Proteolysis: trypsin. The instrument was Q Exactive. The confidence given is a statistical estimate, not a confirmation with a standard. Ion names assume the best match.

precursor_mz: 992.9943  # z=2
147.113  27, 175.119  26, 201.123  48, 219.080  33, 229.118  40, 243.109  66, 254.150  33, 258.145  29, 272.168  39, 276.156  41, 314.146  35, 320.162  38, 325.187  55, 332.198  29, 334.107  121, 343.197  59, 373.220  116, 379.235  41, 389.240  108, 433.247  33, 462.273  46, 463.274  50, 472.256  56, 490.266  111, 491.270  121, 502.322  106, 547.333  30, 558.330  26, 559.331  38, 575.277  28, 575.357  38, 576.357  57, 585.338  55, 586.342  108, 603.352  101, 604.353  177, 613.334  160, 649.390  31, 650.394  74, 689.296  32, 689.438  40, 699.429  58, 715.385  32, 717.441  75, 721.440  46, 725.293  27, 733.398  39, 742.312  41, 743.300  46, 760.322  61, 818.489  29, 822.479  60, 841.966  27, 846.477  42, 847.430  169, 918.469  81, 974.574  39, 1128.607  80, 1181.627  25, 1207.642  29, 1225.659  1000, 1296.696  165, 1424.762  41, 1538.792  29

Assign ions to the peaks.
y11 at 1225.659, y7 at 847.430, y12 at 1296.696, y11^2+ at 613.334, b3 at 334.107, y3 at 373.220, y8 at 918.469, y10 at 1128.607, NQ internal at 243.109, DL-28 internal at 201.123, b7-17 at 743.300, APPL internal at 379.235, y13 at 1424.762, DL internal at 229.118, NQA internal at 314.146, b2 at 219.080, b6 at 689.296, y11-18 at 1207.642, y14 at 1538.792, y1 at 175.119

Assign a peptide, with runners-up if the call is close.
SMDLNQAPPLAPYVDTPR (0.99)

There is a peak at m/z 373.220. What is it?
That peak, m/z 373.220, is y3: the last 3 residues (TPR), charge 1+.

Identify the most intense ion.
m/z 1225.659 is labelled y11, which refers to the last 11 residues (PPLAPYVDTPR), charge 1+.

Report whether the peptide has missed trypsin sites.
It has none.

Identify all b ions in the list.
b2, b3 and b6.